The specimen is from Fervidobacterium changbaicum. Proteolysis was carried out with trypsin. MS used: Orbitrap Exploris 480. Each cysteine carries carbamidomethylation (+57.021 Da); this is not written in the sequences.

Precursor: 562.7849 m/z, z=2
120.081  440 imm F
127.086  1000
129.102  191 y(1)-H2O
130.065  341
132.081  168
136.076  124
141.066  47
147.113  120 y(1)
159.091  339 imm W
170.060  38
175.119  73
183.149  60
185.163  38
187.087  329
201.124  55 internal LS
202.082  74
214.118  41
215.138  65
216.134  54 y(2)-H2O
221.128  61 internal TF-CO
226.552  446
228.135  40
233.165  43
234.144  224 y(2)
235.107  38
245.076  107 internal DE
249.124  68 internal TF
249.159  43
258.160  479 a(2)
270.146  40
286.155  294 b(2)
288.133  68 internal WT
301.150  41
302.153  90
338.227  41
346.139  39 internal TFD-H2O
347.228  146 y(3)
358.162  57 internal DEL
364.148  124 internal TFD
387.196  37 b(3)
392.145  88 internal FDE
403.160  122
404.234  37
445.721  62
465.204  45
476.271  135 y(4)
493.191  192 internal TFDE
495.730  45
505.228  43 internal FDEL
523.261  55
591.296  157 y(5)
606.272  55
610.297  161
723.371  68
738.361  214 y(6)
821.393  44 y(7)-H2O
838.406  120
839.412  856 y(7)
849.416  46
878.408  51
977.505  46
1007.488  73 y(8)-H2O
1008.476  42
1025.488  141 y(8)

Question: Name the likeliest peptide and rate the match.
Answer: VWTFDELSK
ID confidence: 0.99

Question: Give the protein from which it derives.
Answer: cysteine-S-conjugate beta-lyase (CBS1_09430, A0AAE5XCT8), residues 178 to 186.